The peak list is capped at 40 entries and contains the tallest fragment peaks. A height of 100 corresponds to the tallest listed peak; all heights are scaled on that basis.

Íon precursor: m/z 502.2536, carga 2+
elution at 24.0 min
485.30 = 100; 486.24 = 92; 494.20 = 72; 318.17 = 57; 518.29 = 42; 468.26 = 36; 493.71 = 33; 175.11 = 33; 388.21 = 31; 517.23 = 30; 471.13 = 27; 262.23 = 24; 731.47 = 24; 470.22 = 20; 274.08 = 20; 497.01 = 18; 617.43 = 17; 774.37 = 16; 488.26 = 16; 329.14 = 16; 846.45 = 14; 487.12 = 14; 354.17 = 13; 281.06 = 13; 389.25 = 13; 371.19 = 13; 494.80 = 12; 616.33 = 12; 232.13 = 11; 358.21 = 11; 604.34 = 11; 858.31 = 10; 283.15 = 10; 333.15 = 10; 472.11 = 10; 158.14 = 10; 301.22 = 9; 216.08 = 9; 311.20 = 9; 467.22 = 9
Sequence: TGDNVEQIK
Est. probability: 0.90
Chemical formula: C41H70N12O17
Precursor mass error: -5.5 ppm
Explained intensity: 21%
Backbone bonds with an ion: 4 of 8
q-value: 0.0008
Protein: Prolycopene isomerase (crtISO, A0A2D2AH26)
Residues: 48-56
Order not shown by the fragments: T1-D3, Q7-K9
Matched peaks: [(274.08, "b3"), (371.19, "y3-NH3"), (388.21, "y3"), (470.22, "b5-NH3"), (494.20, "prec-NH3²⁺"), (517.23, "y4"), (616.33, "y5")]

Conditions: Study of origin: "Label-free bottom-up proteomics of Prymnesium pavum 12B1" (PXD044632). The origin of the sample is Prymnesium parvum. The sample: strain: 12B1; material: lyophilized cell pellet; extract: tryptic peptides (urea/SDS lysate). Enzyme: trypsin. The mass spectrometer used was Orbitrap Fusion, with CID as the fragmentation method. Fragments were measured at unit resolution, so match them within 0.5 m/z.